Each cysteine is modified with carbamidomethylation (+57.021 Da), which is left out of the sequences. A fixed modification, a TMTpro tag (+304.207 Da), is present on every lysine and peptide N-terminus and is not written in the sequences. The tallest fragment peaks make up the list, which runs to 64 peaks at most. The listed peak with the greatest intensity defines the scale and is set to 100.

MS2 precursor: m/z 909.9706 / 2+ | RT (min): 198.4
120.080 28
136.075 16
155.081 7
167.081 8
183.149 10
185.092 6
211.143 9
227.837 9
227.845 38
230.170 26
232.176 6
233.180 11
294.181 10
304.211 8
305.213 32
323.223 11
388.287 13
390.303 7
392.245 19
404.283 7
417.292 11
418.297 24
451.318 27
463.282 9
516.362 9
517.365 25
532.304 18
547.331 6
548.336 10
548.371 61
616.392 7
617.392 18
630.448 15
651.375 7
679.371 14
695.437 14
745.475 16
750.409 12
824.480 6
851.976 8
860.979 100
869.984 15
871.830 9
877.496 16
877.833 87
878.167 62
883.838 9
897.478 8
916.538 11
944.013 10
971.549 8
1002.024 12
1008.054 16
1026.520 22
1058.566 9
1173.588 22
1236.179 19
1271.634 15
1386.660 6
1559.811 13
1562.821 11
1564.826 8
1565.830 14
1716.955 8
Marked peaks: {"451.318": "y1", "548.371": "y2", "695.437": "y3", "824.480": "y4", "971.549": "y5", "392.245": "b1", "463.282": "b2", "532.304": "b3-H3PO4", "679.371": "b4-H3PO4", "750.409": "b5-H3PO4", "897.478": "b6-H3PO4", "1026.520": "b7-H3PO4", "1173.588": "b8-H3PO4", "860.979": "precursor-H3PO4^2+", "120.080": "immonium F", "305.213": "intact tag"}
What it could be:
1. SAS[+79.9663]FAFEFPK - 0.99
Mods: phosphorylation on S3
Molecular formula: C71[13C]14H126N13[15N]4O24P
Theoretical neutral mass: 1817.9250 Da
Matched intensity: 36%
Protein: Inactive tyrosine-protein kinase PRAG1 (PRAG1, Q86YV5)
Protein positions: 694-703
Precursor neutral mass: 1817.927 Da

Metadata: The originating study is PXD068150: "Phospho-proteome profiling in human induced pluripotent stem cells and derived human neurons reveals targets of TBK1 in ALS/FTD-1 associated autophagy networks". The sample material stems from Homo sapiens. Sample details: method: TMTpro 18-plex, Orbitrap HCD MS2. Digestion enzyme: trypsin. Fragmentation technique: HCD.